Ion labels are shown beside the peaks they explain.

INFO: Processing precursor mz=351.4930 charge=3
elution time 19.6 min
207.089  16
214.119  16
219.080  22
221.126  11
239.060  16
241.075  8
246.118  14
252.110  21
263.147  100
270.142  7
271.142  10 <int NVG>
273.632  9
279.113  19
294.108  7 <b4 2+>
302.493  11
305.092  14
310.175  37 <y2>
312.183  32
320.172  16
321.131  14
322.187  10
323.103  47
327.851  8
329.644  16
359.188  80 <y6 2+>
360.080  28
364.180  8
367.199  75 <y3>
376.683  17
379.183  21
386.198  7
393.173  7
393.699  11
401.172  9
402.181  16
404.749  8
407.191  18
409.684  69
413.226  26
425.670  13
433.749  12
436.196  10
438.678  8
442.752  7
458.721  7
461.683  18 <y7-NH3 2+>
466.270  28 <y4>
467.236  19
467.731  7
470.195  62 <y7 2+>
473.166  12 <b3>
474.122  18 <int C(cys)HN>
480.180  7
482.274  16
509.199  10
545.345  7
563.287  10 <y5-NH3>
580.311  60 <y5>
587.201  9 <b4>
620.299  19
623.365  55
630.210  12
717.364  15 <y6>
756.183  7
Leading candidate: LC(cys)HNVGYK
How sure: strong
Calculated mass: 1051.4579 Da; Error: -0.7 ppm; Share of listed intensity explained: 33%; Bond coverage: 6 of 7; Protein: Secreted frizzled-related protein 1 (SFRP1, Q8N474); Protein positions: 67-74; Taxon: Homo sapiens; Neutral mass: 1051.457 Da

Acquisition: Organism of origin: Homo sapiens. Experimental condition: method: label-free LC-MS/MS, Q Exactive HF-X. Digestion of the proteins employed trypsin. Fragmentation mode: HCD.